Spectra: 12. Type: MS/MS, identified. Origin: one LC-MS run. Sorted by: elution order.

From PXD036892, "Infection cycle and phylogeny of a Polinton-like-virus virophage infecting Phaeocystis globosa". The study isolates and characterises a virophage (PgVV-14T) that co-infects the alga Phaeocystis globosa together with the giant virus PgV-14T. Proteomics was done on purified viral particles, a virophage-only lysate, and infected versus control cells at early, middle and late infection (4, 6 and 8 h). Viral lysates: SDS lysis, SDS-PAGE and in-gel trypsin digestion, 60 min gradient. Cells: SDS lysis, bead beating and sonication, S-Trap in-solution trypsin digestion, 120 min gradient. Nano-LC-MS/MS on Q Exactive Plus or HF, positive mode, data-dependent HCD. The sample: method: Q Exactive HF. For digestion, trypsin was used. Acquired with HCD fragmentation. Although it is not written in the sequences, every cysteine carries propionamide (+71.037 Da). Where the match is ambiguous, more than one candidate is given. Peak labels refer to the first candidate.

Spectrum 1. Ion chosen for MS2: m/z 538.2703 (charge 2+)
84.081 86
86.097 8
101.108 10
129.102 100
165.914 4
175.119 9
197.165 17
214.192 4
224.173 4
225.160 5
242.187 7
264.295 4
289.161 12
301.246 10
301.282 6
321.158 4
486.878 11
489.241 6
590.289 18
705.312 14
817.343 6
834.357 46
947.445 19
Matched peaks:
- 175.119: y1 +R
- 289.161: y2 +N
- 489.241: y4 +AE
- 590.289: y5 +T
- 705.312: y6 +D
- 834.357: y7 +E
- 947.445: y8 +I
- 242.187: b2 +KI
- 224.173: b2-H2O
- 225.160: b2-NH3
- 321.158: b6-NH3^2+
- 101.108: a1
- 214.192: a2
- 84.081: immonium K-NH3
- 86.097: immonium L/I
Proposed peptide: KIEDTAENR
Confidence: 99%
Could also be: none
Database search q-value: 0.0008; Order not fixed by the main ion series: A6-E7

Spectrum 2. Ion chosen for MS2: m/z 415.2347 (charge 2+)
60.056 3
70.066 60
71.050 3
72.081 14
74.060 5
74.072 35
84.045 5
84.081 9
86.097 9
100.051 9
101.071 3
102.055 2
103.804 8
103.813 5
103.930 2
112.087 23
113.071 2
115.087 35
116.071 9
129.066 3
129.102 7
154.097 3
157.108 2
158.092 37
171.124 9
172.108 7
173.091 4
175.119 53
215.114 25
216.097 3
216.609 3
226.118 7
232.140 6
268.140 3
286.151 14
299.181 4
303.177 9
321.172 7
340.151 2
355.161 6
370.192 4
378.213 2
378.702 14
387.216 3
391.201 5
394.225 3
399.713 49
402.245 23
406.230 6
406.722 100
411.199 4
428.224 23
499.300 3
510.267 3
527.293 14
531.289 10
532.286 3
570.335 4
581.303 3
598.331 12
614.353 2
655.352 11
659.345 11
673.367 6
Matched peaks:
- 175.119: y1 +R
- 232.140: y2 +G
- 303.177: y3 +A
- 402.245: y4 +V
- 531.289: y5 +E
- 673.367: y7 +AA
- 299.181: b3 +RAA
- 428.224: b4 +E
- 527.293: b5 +V
- 598.331: b6 +A
- 655.352: b7 +G
- 157.108: y1-H2O
- 158.092: y1-NH3
- 215.114: y2-NH3
- 286.151: y3-NH3
- 411.199: b4-NH3
- 510.267: b5-NH3
- 581.303: b6-NH3
- 499.300: a5
- 570.335: a6
- 406.230: parent-H2O^2+
- 406.722: parent-NH3^2+
- 101.071: int. AG-CO
- 129.066: int. AG
- 72.081: immonium V
- 84.045: immonium E-H2O
- 102.055: immonium E
- 112.087: immonium R-NH3
Proposed peptide: RAAEVAGR
Confidence: 99%
Could also be: none
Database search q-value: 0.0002; Order not fixed by the main ion series: none

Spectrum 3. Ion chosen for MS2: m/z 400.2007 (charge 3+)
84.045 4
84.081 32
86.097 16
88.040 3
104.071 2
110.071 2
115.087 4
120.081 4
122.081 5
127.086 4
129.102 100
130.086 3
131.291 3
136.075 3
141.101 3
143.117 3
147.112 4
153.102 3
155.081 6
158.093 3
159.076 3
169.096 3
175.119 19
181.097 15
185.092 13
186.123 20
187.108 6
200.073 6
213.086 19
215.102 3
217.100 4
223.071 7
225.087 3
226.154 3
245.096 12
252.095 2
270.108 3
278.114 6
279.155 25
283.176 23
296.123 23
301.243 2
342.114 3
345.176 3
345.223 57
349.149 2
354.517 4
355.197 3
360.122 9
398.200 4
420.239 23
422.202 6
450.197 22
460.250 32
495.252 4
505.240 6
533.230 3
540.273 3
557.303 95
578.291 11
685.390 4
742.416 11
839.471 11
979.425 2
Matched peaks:
- 175.119: y1 +R
- 345.223: y3 +GI
- 460.250: y4 +D
- 557.303: y5 +P
- 279.155: y5^2+
- 742.416: y7 +GK
- 839.471: y8 +P
- 420.239: y8^2+
- 245.096: b2 +M[+15.9949]P
- 360.122: b3 +D
- 158.093: y1-NH3
- 540.273: y5-NH3
- 181.097: b2-CH4SO
- 296.123: b3-CH4SO
- 342.114: b3-H2O
- 450.197: b5-CH4SO
- 578.291: b6-CH4SO
- 217.100: a2
- 127.086: int. PG-CO
- 155.081: int. PG
- 185.092: int. PD-CO
- 186.123: int. GK
- 213.086: int. PD
- 226.154: int. KP
- 270.108: int. DPG
- 283.176: int. PGK
- 398.200: int. DPGK
- 495.252: int. PDPGK
- 84.081: immonium K-NH3
- 86.097: immonium L/I
- 88.040: immonium D
Proposed peptide: M[+15.9949]PDPGKPDGIR
Confidence: 99%
Could also be: none
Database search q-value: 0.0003; Order not fixed by the main ion series: M1-P2, G5-K6, G9-I10

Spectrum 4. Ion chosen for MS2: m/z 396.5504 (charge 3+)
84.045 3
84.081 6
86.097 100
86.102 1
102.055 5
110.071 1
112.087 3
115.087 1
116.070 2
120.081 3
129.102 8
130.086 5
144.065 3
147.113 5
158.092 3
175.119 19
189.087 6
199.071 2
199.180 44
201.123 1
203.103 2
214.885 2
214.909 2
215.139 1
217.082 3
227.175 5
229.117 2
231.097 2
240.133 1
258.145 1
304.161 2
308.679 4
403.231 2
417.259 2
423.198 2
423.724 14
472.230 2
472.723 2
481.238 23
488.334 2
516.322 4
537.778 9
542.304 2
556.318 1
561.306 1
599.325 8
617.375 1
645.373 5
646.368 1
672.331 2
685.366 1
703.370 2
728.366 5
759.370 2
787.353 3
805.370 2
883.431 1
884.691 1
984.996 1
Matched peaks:
- 175.119: y1 +R
- 304.161: y2 +E
- 403.231: y3 +V
- 308.679: y5^2+ +GR
- 423.724: y7^2+ +TE
- 481.238: y8^2+ +D
- 537.778: y9^2+ +I
- 227.175: b2 +LI
- 158.092: y1-NH3
- 542.304: y4-NH3
- 599.325: y5-NH3
- 728.366: y6-NH3
- 472.230: y8-H2O^2+
- 472.723: y8-NH3^2+
- 199.180: a2
- 189.087: int. DT-CO
- 199.071: int. DT-H2O
- 201.123: int. ID-CO
- 203.103: int. TE-CO
- 217.082: int. DT
- 229.117: int. ID
- 231.097: int. TE
- 84.045: immonium E-H2O
- 86.097: immonium L/I
- 102.055: immonium E
- 112.087: immonium R-NH3
Proposed peptide: LIDTEGRVER
Confidence: 99%
Could also be: none
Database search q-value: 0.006; Order not fixed by the main ion series: T4-E5, G6-R7

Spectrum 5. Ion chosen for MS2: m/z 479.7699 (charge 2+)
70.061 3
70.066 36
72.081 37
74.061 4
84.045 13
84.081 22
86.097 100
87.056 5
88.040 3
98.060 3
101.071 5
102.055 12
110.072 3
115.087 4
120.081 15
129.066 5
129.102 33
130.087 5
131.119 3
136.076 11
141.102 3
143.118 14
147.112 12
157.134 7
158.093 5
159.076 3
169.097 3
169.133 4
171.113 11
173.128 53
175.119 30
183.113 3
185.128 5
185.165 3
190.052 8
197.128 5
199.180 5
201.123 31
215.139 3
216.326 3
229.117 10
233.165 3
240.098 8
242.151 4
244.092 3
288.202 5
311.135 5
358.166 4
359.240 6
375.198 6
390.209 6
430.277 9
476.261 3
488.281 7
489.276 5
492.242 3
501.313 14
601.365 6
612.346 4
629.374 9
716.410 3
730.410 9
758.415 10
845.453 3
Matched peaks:
- 175.119: y1 +R
- 288.202: y2 +L
- 359.240: y3 +A
- 430.277: y4 +A
- 501.313: y5 +A
- 629.374: y6 +Q
- 758.415: y7 +E
- 201.123: b2 +TV
- 158.093: y1-NH3
- 612.346: y6-NH3
- 183.113: b2-H2O
- 74.061: a1
- 173.128: a2
- 157.134: int. AL-CO
- 185.128: int. AL
- 229.117: int. VE
- 72.081: immonium V
- 84.045: immonium E-H2O
- 86.097: immonium L/I
- 101.071: immonium Q
- 102.055: immonium E
Proposed peptide: TVEQAAALR
Confidence: 99%
Could also be: none
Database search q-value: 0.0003; Order not fixed by the main ion series: T1-V2

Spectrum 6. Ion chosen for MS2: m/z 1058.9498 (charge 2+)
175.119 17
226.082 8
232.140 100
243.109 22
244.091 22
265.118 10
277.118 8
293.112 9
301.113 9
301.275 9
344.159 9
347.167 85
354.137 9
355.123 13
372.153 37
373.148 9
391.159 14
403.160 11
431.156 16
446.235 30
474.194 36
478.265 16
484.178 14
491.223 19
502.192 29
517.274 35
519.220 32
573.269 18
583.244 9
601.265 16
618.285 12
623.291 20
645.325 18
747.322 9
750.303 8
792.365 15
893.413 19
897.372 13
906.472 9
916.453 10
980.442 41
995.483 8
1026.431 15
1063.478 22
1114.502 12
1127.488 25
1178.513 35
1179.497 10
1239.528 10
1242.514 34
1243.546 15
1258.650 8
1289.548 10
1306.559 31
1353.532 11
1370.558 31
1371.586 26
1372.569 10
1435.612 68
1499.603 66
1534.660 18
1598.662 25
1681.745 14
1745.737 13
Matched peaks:
- 175.119: y1 +R
- 232.140: y2 +G
- 347.167: y3 +D
- 446.235: y4 +V
- 517.274: y5 +A
- 645.325: y6 +Q
- 792.365: y7 +M[+15.9949]
- 893.413: y8 +T
- 980.442: y9 +S
- 1127.488: y10 +M[+15.9949]
- 1242.514: y11 +D
- 1370.558: y12 +Q
- 1499.603: y13 +E
- 750.303: y13^2+
- 1598.662: y14 +V
- 1745.737: y15 +F
- 243.109: b3 +AGN
- 372.153: b4 +E
- 519.220: b5 +F
- 618.285: b6 +V
- 747.322: b7 +E
- 1063.478: y10-CH4SO
- 1178.513: y11-CH4SO
- 1306.559: y12-CH4SO
- 1353.532: y12-NH3
- 1435.612: y13-CH4SO
- 1681.745: y15-CH4SO
- 226.082: b3-NH3
- 354.137: b4-H2O
- 355.123: b4-NH3
- 502.192: b5-NH3
- 601.265: b6-NH3
- 491.223: a5
- 244.091: int. NE
- 277.118: int. EF
- 301.113: int. GNE
- 373.148: int. NEF-H2O
- 391.159: int. NEF
Proposed peptide: AGNEFVEQDM[+15.9949]STM[+15.9949]QAVDGR
Confidence: 99%
Could also be: none
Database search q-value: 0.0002; Order not fixed by the main ion series: A1-N3

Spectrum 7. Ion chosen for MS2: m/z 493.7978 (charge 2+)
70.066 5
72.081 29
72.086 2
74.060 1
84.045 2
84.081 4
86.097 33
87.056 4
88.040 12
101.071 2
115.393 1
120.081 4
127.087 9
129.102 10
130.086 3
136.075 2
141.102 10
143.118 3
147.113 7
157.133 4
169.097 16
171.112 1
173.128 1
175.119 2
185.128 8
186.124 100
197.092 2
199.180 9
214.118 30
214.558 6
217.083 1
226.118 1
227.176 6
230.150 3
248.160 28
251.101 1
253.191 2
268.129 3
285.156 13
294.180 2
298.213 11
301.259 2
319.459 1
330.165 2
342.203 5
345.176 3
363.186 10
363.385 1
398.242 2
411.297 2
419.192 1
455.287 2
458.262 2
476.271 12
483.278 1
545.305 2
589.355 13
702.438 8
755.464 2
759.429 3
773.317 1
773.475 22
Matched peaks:
- 147.113: y1 +K
- 248.160: y2 +T
- 363.186: y3 +D
- 476.271: y4 +L
- 589.355: y5 +L
- 702.438: y6 +I
- 773.475: y7 +A
- 214.118: b2 +NV
- 285.156: b3 +A
- 398.242: b4 +I
- 129.102: y1-H2O
- 130.086: y1-NH3
- 230.150: y2-H2O
- 345.176: y3-H2O
- 458.262: y4-H2O
- 755.464: y7-H2O
- 197.092: b2-NH3
- 268.129: b3-NH3
- 87.056: a1
- 186.124: a2
- 143.118: int. VA-CO
- 157.133: int. AI-CO
- 171.112: int. VA
- 185.128: int. AI
- 199.180: int. IL-CO
- 217.083: int. DT
- 227.176: int. IL
- 298.213: int. AIL
- 330.165: int. LDT
- 342.203: int. LLD
- 411.297: int. AILL
- 455.287: int. ILLD
- 72.081: immonium V
- 74.060: immonium T
- 84.081: immonium K-NH3
- 86.097: immonium L/I
- 88.040: immonium D
Proposed peptide: NVAILLDTK
Confidence: 99%
Could also be: none
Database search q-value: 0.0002; Order not fixed by the main ion series: N1-V2

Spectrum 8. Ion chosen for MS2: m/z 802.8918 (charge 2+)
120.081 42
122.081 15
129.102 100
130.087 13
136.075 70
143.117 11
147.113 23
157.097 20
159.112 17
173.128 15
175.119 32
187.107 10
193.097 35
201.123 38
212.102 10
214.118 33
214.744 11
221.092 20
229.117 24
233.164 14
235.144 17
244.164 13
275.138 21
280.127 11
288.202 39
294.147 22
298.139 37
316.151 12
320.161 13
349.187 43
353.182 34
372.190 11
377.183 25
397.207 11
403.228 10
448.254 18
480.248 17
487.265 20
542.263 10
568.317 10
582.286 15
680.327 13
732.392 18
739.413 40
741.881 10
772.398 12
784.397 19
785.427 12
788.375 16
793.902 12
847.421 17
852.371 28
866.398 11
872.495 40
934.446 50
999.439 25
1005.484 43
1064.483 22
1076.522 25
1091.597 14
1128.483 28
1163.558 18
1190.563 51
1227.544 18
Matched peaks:
- 175.119: y1 +R
- 288.202: y2 +L
- 403.228: y3 +D
- 732.392: y6 +TVE
- 847.421: y7 +D
- 934.446: y8 +S
- 1005.484: y9 +A
- 1076.522: y10 +A
- 1190.563: y11 +N
- 229.117: b2 +EV
- 316.151: b3 +S
- 680.327: y13-NH3^2+
- 298.139: b3-H2O
- 397.207: b4-H2O
- 582.286: b6-H2O
- 201.123: a2
- 372.190: int. SVNA
Proposed peptide: EVSVNAASDTVEDLR
Confidence: 99%
Could also be: none
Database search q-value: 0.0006; Order not fixed by the main ion series: E1-V2, T10-E12
Probably mixed in: GVGYVEFGDAESVM[+15.9949]K [z=2] - y1 147.113, b2 157.097, b3 214.118, y2 294.147, b4 377.183, y4 480.248, y8 852.371, y9 999.439, y10 1128.483

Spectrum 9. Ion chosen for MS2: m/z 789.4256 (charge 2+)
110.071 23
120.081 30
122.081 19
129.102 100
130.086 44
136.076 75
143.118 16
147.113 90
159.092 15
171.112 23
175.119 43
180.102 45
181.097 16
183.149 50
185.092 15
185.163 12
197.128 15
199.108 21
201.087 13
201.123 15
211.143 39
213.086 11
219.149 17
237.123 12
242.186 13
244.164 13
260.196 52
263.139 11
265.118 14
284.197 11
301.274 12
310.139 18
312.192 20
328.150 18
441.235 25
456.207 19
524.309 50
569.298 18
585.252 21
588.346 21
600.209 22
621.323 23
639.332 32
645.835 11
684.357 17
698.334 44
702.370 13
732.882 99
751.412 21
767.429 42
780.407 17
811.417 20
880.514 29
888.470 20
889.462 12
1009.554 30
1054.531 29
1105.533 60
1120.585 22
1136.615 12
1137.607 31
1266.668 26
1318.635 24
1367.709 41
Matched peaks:
- 147.113: y1 +K
- 260.196: y2 +I
- 524.309: y4 +TY
- 639.332: y5 +D
- 767.429: y6 +K
- 880.514: y7 +I
- 1009.554: y8 +E
- 1137.607: y9 +Q
- 1266.668: y10 +E
- 1367.709: y11 +T
- 684.357: y11^2+
- 732.882: y12^2+ +P
- 211.143: b2 +LP
- 312.192: b3 +T
- 441.235: b4 +E
- 569.298: b5 +Q
- 698.334: b6 +E
- 811.417: b7 +I
- 1054.531: b9 +KD
- 1318.635: b11 +TY
- 129.102: y1-H2O
- 130.086: y1-NH3
- 242.186: y2-H2O
- 621.323: y5-H2O
- 1120.585: y9-NH3
- 183.149: a2
- 284.197: a3
- 780.407: parent-H2O^2+
- 171.112: int. PT-CO
- 181.097: int. PT-H2O
- 199.108: int. PT
- 237.123: int. TY-CO
- 265.118: int. TY
- 310.139: int. PTE-H2O
- 328.150: int. PTE
- 456.207: int. PTEQ
- 585.252: int. PTEQE
- 136.076: immonium Y
Proposed peptide: LPTEQEIKDTYIK
Confidence: 99%
Could also be: none
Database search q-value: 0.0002; Order not fixed by the main ion series: T10-Y11

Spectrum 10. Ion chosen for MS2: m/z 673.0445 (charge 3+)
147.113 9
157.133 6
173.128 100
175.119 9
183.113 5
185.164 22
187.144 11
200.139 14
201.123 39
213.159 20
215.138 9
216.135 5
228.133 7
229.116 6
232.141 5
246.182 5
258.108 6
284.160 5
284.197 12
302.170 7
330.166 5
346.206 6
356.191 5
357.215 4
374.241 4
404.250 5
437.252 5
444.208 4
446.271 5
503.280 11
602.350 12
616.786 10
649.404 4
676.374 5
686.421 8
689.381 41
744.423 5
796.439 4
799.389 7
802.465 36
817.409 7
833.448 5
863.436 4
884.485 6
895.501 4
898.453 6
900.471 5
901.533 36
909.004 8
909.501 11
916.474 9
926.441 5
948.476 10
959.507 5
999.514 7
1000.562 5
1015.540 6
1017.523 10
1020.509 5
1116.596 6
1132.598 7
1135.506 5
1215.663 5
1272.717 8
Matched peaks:
- 147.113: y1 +K
- 246.182: y2 +V
- 374.241: y3 +Q
- 503.280: y4 +E
- 602.350: y5 +V
- 689.381: y6 +S
- 802.465: y7 +I
- 901.533: y8 +V
- 1272.717: y12
- 744.423: y14^2+ +SK
- 909.004: y17^2+ +TLD
- 201.123: b2 +TV
- 302.170: b3 +T
- 916.474: b9
- 1017.523: b10 +T
- 1116.596: b11 +V
- 1215.663: b12 +V
- 357.215: y3-NH3
- 183.113: b2-H2O
- 284.160: b3-H2O
- 898.453: b9-H2O
- 999.514: b10-H2O
- 173.128: a2
- 185.164: int. VI-CO
- 187.144: int. TL-CO
- 200.139: int. QV-CO
- 213.159: int. VI
- 215.138: int. TL
- 216.135: int. SK
- 228.133: int. QV
- 229.116: int. LD
- 258.108: int. EQ
- 330.166: int. TLD
- 444.208: int. SVEQ
- 909.501: y17^2+ M+1
Proposed peptide: TVTLDSKGNTVVISVEQVK
Confidence: 99%
Could also be: none
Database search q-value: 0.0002; Order not fixed by the main ion series: T1-V2, L4-D5, S6-K7, G8-N9

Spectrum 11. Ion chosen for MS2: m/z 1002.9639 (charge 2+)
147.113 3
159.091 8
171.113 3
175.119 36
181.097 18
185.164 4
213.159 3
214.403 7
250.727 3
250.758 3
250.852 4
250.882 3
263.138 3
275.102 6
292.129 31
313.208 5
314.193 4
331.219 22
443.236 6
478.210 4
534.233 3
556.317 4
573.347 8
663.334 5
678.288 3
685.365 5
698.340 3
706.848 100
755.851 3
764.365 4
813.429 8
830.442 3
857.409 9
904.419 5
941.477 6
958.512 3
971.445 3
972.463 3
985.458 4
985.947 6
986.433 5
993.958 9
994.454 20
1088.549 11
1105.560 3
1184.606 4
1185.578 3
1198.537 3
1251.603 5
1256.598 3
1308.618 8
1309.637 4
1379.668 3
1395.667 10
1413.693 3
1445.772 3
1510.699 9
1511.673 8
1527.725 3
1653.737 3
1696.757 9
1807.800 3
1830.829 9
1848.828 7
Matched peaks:
- 175.119: y1 +R
- 331.219: y2 +R
- 573.347: y4 +IE
- 830.442: y6 +QE
- 958.512: y7 +Q
- 1105.560: y8 +F
- 663.334: y10^2+ +GY
- 706.848: y11^2+ +S
- 1527.725: y12 +D
- 764.365: y12^2+
- 857.409: y13^2+ +W
- 292.129: b2 +YQ
- 478.210: b3 +W
- 1830.829: b14
- 313.208: y2-H2O
- 314.193: y2-NH3
- 443.236: y3-NH3
- 556.317: y4-NH3
- 685.365: y5-NH3
- 813.429: y6-NH3
- 941.477: y7-NH3
- 1088.549: y8-NH3
- 1251.603: y9-NH3
- 1308.618: y10-NH3
- 1395.667: y11-NH3
- 698.340: y11-NH3^2+
- 1510.699: y12-NH3
- 755.851: y12-NH3^2+
- 1696.757: y13-NH3
- 275.102: b2-NH3
- 993.958: parent-H2O^2+
- 994.454: parent-NH3^2+
- 159.091: immonium W
Proposed peptide: YQWDSGYFQQEIERR
Confidence: 99%
Could also be: none
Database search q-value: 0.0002; Order not fixed by the main ion series: Y1-Q2, G6-Y7, Q10-E11, I12-E13

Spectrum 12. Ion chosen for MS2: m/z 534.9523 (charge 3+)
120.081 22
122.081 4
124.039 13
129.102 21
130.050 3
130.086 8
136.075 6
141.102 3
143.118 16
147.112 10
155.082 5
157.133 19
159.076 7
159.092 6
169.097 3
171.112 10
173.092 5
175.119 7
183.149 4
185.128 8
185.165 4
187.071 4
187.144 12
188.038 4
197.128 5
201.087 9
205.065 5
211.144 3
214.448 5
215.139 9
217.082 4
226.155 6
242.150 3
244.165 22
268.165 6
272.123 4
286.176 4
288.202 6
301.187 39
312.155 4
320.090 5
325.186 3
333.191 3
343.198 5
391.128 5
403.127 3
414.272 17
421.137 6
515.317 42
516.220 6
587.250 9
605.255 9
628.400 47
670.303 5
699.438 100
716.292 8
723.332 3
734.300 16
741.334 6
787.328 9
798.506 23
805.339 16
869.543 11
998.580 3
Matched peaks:
- 147.112: y1 +K
- 244.165: y2 +P
- 301.187: y3 +G
- 414.272: y4 +L
- 515.317: y5 +T
- 628.400: y6 +I
- 699.438: y7 +A
- 798.506: y8 +V
- 869.543: y9 +A
- 998.580: y10 +E
- 205.065: b2 +GM[+15.9949]
- 320.090: b3 +D
- 421.137: b4 +T
- 605.255: b6 +LA
- 734.300: b7 +E
- 805.339: b8 +A
- 129.102: y1-H2O
- 130.086: y1-NH3
- 226.155: y2-H2O
- 403.127: b4-H2O
- 587.250: b6-H2O
- 670.303: b7-CH4SO
- 716.292: b7-H2O
- 787.328: b8-H2O
- 143.118: int. AV-CO
- 155.082: int. GP
- 157.133: int. LA-CO
- 171.112: int. AV
- 173.092: int. AE-CO
- 185.128: int. LA
- 187.144: int. TL-CO
- 197.128: int. TL-H2O
- 201.087: int. AE
- 215.139: int. TL
- 217.082: int. DT
- 242.150: int. AVA
- 268.165: int. LGP
- 272.123: int. AEA
- 286.176: int. TLA
Proposed peptide: GM[+15.9949]DTLAEAVAITLGPK
Confidence: 99%
Could also be: none
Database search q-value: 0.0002; Order not fixed by the main ion series: G1-M2, L5-A6